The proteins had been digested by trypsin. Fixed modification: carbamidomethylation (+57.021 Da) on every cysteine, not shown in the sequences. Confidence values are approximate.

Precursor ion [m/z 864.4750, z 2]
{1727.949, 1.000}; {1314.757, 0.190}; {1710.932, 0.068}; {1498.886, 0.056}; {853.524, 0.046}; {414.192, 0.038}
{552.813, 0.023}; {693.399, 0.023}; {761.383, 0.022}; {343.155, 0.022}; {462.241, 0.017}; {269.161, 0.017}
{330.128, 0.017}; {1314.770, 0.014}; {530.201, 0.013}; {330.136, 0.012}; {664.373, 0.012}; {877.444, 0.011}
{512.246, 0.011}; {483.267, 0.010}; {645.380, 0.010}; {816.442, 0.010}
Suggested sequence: NDLAPLHNPANLIGIR 65%; NDLAPLHNPANIIGIR 20%
The I/L forms fit the peaks equally well.
Matched peaks under the best match:
  343.155 b3
  414.192 b4
  552.813 y10++
  693.399 y13++
  761.383 b7
  853.524 y8
  1314.770 y12
  1498.886 y14
  1727.949 parent